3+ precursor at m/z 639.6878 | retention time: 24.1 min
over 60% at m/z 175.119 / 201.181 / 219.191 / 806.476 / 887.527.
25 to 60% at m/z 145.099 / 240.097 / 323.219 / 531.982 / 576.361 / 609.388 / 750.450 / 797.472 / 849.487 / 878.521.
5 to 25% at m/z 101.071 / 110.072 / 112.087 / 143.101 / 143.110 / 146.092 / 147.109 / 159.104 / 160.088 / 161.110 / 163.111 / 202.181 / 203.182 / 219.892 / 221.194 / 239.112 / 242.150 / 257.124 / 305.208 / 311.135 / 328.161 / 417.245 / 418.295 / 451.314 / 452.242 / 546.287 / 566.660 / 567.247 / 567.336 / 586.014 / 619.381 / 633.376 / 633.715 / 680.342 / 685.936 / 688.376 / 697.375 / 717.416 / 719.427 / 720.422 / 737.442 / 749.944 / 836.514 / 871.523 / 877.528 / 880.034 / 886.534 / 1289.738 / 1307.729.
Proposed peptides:
#1 QQAQQLQQQVQGTK[iTRAQ8plex], near certain, 99%
Elemental formula: C73[13C]7H137N26[15N]O27 | Calculated monoisotopic mass: 1916.0382 Da | Mass error: +1.7 ppm | Matched intensity: 15% | Backbone bonds with an ion: 6 of 13 | Observed mass: 1916.042 Da
Ions assigned:
a1: 101.07
b2-H2O: 239.11
b2-NH3: 240.10
b2: 257.12
b3-NH3: 311.14
b3: 328.16
y1: 451.31
b5-NH3: 567.25
y3: 609.39
b6-NH3: 680.34
y4-H2O: 719.43
y4-NH3: 720.42
y4: 737.44
y5: 836.51

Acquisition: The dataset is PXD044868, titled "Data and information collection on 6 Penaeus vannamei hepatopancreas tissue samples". This one is from Penaeus vannamei. Sample conditions: material: hepatopancreas; treatment: white spot syndrome virus infection; time: 12 h post infection. enzyme=trypsin. Recorded on Q Exactive HF.